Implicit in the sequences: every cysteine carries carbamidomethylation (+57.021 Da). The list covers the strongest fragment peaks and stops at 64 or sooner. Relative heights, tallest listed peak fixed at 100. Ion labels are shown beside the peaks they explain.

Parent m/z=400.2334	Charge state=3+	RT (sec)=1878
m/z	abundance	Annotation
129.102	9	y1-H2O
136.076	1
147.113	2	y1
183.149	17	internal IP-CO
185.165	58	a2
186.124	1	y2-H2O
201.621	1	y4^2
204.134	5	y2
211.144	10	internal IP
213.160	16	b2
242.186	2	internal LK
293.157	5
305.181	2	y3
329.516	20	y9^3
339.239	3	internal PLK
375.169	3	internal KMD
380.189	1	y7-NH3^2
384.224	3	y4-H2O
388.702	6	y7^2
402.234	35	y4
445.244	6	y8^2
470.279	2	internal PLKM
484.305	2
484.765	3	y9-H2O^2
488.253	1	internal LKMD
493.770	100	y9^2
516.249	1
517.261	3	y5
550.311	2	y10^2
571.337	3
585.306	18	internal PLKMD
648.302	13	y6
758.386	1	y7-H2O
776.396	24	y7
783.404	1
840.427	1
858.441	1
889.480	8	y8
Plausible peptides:
1. VIPLKMDPTGK	0.99
PTMs: none
Molecular formula: C54H95N13O15S
Calculated mass: 1197.6791 Da
Error: -0.6 ppm
Share of listed intensity explained: 96%
Backbone bonds with an ion: 10 of 10
Measured neutral mass: 1197.678 Da
Residues whose order the peaks leave open: none

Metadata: Which fragmentation method? HCD. The peptides are synthetic standards.